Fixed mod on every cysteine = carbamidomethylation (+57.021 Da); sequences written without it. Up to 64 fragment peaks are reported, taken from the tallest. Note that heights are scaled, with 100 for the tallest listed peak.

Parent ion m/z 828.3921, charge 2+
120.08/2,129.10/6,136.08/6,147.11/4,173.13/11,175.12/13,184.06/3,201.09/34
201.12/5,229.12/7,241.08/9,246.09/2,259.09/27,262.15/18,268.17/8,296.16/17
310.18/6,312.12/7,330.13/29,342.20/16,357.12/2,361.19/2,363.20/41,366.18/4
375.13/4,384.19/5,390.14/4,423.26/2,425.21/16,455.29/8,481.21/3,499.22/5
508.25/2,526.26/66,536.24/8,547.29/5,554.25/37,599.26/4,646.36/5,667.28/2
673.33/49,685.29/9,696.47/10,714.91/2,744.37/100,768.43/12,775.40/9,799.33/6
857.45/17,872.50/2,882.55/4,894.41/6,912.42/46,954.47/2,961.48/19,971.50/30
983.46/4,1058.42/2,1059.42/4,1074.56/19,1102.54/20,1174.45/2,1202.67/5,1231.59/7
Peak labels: y6 744.37; y4 526.26; y5 673.33; b8 912.42; y3 363.20; b5 554.25; internal AE 201.09; y8 971.50; internal AEE 330.13; internal EE 259.09; y9 1102.54; y2 262.15; y7 857.45; b3 296.16; b4 425.21; y1 175.12; internal EE-H2O 241.08; b6 685.29; a3 268.17; b5-H2O 536.24; y10 1231.59; internal AEE-H2O 312.12; b7 799.33; b8-H2O 894.41; immonium Y 136.08; internal FYTS 499.22; b9 983.46; internal EMN 375.13; internal EEM 390.14; b6-H2O 667.28; immonium F 120.08; internal EMN-H2O 357.12; y8-NH3 954.47; internal MN 246.09; y4-H2O 508.25
Possible identities:
* [Gln->pyro-Glu]-QLAEEMNIAFYTSR - 99%
Modifications: cyclisation to pyroglutamate on the N-terminus; Chemical formula: C73H110N18O24S; Precursor error: +2.1 ppm; Explained intensity: 78%; From protein: Glucose-fructose oxidoreductase domain-containing protein 2 (GFOD2, Q3B7J2); Protein positions: 43-56; Species: Homo sapiens; Neutral mass: 1654.770 Da

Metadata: Taxonomy: Homo sapiens. The proteins underwent trypsin digestion. Fragmentation: HCD.